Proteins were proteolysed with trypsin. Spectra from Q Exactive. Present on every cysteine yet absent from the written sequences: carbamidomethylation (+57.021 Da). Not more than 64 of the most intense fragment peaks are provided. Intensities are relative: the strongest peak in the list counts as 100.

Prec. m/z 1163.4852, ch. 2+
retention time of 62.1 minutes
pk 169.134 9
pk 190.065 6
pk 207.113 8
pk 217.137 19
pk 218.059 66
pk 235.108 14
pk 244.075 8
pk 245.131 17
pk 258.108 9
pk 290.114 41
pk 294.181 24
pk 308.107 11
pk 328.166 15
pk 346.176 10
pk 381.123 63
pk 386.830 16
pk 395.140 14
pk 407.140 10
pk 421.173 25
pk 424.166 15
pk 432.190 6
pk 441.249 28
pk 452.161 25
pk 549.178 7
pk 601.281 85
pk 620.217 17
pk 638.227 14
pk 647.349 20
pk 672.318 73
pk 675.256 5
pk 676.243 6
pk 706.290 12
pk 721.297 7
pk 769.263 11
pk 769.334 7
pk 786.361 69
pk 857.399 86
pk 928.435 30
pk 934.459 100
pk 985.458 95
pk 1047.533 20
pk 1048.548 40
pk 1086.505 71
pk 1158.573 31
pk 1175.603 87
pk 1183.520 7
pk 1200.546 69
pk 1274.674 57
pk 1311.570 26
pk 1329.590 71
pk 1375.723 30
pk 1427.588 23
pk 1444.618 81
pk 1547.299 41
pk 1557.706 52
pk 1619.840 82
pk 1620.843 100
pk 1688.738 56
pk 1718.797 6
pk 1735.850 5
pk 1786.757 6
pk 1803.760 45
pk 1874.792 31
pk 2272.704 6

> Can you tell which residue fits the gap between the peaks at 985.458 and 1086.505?
Taking the difference yields 101.047, in agreement with threonine (T), residue mass 101.048.

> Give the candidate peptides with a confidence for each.
GCYAADMLDENTGAANACFFK - 99%

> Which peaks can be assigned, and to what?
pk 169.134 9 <unknown>
pk 190.065 6 <a2>
pk 207.113 8 <internal-YA-CO>
pk 217.137 19 <unknown>
pk 218.059 66 <b2>
pk 235.108 14 <internal-YA>
pk 244.075 8 <unknown>
pk 245.131 17 <unknown>
pk 258.108 9 <internal-AAD>
pk 290.114 41 <unknown>
pk 294.181 24 <y2>
pk 308.107 11 <internal-CF>
pk 328.166 15 <unknown>
pk 346.176 10 <unknown>
pk 381.123 63 <b3>
pk 386.830 16 <unknown>
pk 395.140 14 <internal-CYA>
pk 407.140 10 <unknown>
pk 421.173 25 <internal-YAAD>
pk 424.166 15 <a4>
pk 432.190 6 <unknown>
pk 441.249 28 <y3>
pk 452.161 25 <b4>
pk 549.178 7 <unknown>
pk 601.281 85 <y4>
pk 620.217 17 <b6-H2O>
pk 638.227 14 <b6>
pk 647.349 20 <unknown>
pk 672.318 73 <y5>
pk 675.256 5 <unknown>
pk 676.243 6 <unknown>
pk 706.290 12 <unknown>
pk 721.297 7 <unknown>
pk 769.263 11 <b7>
pk 769.334 7 <y6-NH3>
pk 786.361 69 <y6>
pk 857.399 86 <y7>
pk 928.435 30 <y8>
pk 934.459 100 <unknown>
pk 985.458 95 <y9>
pk 1047.533 20 <unknown>
pk 1048.548 40 <unknown>
pk 1086.505 71 <y10>
pk 1158.573 31 <unknown>
pk 1175.603 87 <unknown>
pk 1183.520 7 <y11-NH3>
pk 1200.546 69 <y11>
pk 1274.674 57 <unknown>
pk 1311.570 26 <y12-H2O>
pk 1329.590 71 <y12>
pk 1375.723 30 <unknown>
pk 1427.588 23 <y13-NH3>
pk 1444.618 81 <y13>
pk 1547.299 41 <unknown>
pk 1557.706 52 <y14>
pk 1619.840 82 <unknown>
pk 1620.843 100 <unknown>
pk 1688.738 56 <y15>
pk 1718.797 6 <unknown>
pk 1735.850 5 <unknown>
pk 1786.757 6 <y16-NH3>
pk 1803.760 45 <y16>
pk 1874.792 31 <y17>
pk 2272.704 6 <unknown>
Looks chimeric with: LMEESDPFTVQIGTESSANLR, 2+, precursor 1162.55. Ions: b2 245.131, y6 647.349, y9 934.459, y11 1175.603, y12 1274.674, y13 1375.723, y15 1619.840